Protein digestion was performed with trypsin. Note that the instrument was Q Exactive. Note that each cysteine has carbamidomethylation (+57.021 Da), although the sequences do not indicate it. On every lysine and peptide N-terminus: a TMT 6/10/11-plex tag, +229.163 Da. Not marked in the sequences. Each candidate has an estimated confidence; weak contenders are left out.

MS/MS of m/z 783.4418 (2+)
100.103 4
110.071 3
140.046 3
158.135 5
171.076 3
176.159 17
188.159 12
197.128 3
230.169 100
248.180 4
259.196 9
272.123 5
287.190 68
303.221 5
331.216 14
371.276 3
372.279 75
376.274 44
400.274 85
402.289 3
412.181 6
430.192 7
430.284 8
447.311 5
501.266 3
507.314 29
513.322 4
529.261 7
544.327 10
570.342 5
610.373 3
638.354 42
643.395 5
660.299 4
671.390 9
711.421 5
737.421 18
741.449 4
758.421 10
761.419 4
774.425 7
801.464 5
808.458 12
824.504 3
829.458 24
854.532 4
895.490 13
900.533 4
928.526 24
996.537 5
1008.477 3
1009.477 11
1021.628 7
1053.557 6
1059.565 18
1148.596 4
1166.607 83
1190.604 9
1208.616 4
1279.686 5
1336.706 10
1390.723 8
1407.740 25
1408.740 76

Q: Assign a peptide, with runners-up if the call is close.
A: GLP[Oxidation]GTSAVMMK (prob. 0.90)

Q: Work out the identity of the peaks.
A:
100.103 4 ?
110.071 3 ?
140.046 3 ?
158.135 5 ?
171.076 3 int(P[Oxidation]G)
176.159 17 ?
188.159 12 ?
197.128 3 ?
230.169 100 tag ion
248.180 4 ?
259.196 9 a1
272.123 5 int(P[Oxidation]GT)
287.190 68 b1
303.221 5 ?
331.216 14 ?
371.276 3 ?
372.279 75 a2
376.274 44 y1
400.274 85 b2
402.289 3 ?
412.181 6 ?
430.192 7 int(P[Oxidation]GTSA)
430.284 8 ?
447.311 5 ?
501.266 3 ?
507.314 29 y2
513.322 4 b3
529.261 7 int(P[Oxidation]GTSAV)
544.327 10 ?
570.342 5 b4
610.373 3 ?
638.354 42 y3
643.395 5 a5
660.299 4 ?
671.390 9 b5
711.421 5 ?
737.421 18 y4
741.449 4 ?
758.421 10 b6
761.419 4 ?
774.425 7 ?
801.464 5 a7
808.458 12 y5
824.504 3 ?
829.458 24 b7
854.532 4 ?
895.490 13 y6
900.533 4 a8
928.526 24 b8
996.537 5 y7
1008.477 3 ?
1009.477 11 ?
1021.628 7 ?
1053.557 6 y8
1059.565 18 b9
1148.596 4 y9-H2O
1166.607 83 y9
1190.604 9 b10
1208.616 4 ?
1279.686 5 y10
1336.706 10 ?
1390.723 8 ?
1407.740 25 ?
1408.740 76 ?